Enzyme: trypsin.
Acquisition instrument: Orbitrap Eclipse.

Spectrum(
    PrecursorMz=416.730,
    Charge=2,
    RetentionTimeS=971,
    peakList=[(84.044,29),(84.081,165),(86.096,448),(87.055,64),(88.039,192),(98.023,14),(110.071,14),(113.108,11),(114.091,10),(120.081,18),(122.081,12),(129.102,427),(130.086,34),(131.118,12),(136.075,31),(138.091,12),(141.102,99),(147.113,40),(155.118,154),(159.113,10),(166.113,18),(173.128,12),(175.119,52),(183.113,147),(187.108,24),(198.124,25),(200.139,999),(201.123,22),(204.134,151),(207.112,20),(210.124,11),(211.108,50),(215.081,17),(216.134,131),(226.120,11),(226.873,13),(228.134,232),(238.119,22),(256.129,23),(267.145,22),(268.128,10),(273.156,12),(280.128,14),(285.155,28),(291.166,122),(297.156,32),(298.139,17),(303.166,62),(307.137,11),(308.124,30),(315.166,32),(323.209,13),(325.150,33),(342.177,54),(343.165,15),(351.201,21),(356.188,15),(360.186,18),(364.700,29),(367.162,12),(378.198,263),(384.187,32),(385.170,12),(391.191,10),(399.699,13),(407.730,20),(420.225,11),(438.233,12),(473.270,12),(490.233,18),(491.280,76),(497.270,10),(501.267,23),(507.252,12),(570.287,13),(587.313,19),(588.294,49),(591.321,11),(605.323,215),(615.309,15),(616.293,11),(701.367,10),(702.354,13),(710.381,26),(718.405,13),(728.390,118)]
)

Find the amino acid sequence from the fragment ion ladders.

The precursor appears at m/z 416.730 with charge 2+; its neutral mass is 831.445 Da.

For the y series, read from the C-terminus and start from water plus a proton (19.018):
y2 204.134: +185.116 = a mass that would fit G + K
y3 291.166: +87.032 = S
y4 378.198: +87.032 = S
y5 491.280: +113.082 = L/I
y6 605.323: +114.043 = N
y7 718.405: +113.082 = L/I
Difference between MH+ and the last y ion: 114.05 = N

From the N-terminus, the b series, with one proton (1.007) as its origin:
b2 228.134: +227.127 = a mass that would fit A + R, or L/I + N, or Q + V
b3 342.177: +114.043 = N

These singly charged ions give only part of the sequence: NLNLSS[gap 185.116]. Mass does not tell L from I, so L stands for either.

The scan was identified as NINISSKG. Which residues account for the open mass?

KG accounts for the 185.116 gap (calc. 185.116).
The peptide's calculated mass is 831.445 Da.

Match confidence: 0.99
Fragment ions:
| m/z | ion |
|---|---|
| 204.134 | y2+ |
| 291.166 | y3+ |
| 378.198 | y4+ |
| 491.280 | y5+ |
| 605.323 | y6+ |
| 303.166 | y6++ |
| 718.405 | y7+ |
| 228.134 | b2+ |
| 342.177 | b3+ |
| 187.108 | y2-NH3+ |
| 273.156 | y3-H2O+ |
| 360.186 | y4-H2O+ |
| 473.270 | y5-H2O+ |
| 587.313 | y6-H2O+ |
| 588.294 | y6-NH3+ |
| 210.124 | b2-H2O+ |
| 211.108 | b2-NH3+ |
| 325.150 | b3-NH3+ |
| 438.233 | b4-NH3+ |
| 87.055 | a1+ |
| 200.139 | a2+ |
| 173.128 | int IS-CO |
| 183.113 | int IS-H2O |
| 198.124 | int SK-H2O |
| 201.123 | int IS |
| 216.134 | int SK |
| 297.156 | int NIS-H2O |
| 315.166 | int NIS |
| 84.081 | immonium K-NH3 |
| 86.096 | immonium L/I |